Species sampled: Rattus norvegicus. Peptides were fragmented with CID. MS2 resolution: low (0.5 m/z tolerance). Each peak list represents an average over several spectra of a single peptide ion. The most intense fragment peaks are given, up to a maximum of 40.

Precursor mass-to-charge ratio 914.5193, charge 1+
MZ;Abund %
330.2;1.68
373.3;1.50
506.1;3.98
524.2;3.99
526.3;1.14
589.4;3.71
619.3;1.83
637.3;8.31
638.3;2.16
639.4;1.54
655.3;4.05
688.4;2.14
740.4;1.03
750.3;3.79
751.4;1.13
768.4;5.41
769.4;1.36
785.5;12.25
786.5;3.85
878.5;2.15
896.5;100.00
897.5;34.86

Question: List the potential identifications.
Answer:
1. EPVSELLK	very strong

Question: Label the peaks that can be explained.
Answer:
896.5  prec-H2O
785.5  y7
637.3  b6-H2O
655.3  b6
524.2  b5-H2O
786.5  y7 iso1
589.4  y5
638.3  b6-H2O iso1
688.4  y6

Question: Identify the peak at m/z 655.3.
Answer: It is b6 at m/z 655.3: the first 6 residues (EPVSEL), charge 1+.

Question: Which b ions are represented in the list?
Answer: b6.

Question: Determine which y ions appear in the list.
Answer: y5, y6 and y7.

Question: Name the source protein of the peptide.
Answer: Cathepsin D (Ctsd, P24268), residues 65 to 72.